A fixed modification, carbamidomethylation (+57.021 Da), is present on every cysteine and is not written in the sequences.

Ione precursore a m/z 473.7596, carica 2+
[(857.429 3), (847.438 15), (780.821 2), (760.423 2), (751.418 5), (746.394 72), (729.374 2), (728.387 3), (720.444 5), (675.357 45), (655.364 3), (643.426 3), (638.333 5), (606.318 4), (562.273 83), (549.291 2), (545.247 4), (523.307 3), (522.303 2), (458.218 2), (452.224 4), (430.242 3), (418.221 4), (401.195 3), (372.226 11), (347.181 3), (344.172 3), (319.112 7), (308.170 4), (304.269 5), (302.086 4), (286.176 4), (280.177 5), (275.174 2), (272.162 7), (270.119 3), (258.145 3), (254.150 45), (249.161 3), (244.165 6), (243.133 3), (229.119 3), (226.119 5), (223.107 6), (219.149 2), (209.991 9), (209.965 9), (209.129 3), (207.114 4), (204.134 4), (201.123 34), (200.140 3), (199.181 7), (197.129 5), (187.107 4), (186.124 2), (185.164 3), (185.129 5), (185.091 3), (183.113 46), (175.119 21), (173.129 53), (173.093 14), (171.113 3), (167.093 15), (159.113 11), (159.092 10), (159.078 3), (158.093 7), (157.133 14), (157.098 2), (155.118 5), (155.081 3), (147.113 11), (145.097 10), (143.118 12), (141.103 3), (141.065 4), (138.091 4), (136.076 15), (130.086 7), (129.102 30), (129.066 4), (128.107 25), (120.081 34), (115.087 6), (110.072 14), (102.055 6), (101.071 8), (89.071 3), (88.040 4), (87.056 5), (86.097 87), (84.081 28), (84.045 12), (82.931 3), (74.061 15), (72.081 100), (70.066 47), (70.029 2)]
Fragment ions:
ion	m/z
y1	175.119
y3	418.221
y5	562.273
y6	675.357
y7	746.394
y8	847.438
b2	201.123
b3	272.162
y1-NH3	158.093
y2-NH3	344.172
y3-NH3	401.195
y4-NH3	458.218
y5-NH3	545.247
y7-H2O	728.387
y7-NH3	729.374
b2-H2O	183.113
b3-H2O	254.150
a2	173.129
a3	244.165
TA-CO internal	145.097
TA-H2O internal	155.081
AL-CO internal	157.133
TA internal	173.093
AL internal	185.129
LSG internal	258.145
TAL internal	286.176
immonium V	72.081
immonium T	74.061
immonium L/I	86.097
immonium W	159.092
Ranked matches:
1. VTALSGGWR 0.99
Modifications: none | Chemical formula: C42H67N13O12 | Calculated monoisotopic mass: 945.5032 Da | Precursor mass error: +1.5 ppm | Intensity explained: 59% | Bonds covered: 6 of 8 | Source protein: ATP-binding cassette sub-family F member 1 (TGGT1_318710, A0A125YVQ3) | Position in protein: 367-375 | Taxon: Toxoplasma gondii

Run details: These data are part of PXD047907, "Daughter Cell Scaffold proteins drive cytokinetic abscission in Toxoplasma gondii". The sample derives from Toxoplasma gondii GT1. Experimental condition: material: tachyzoites. Proteolysis was carried out with trypsin. Which instrument? Q Exactive.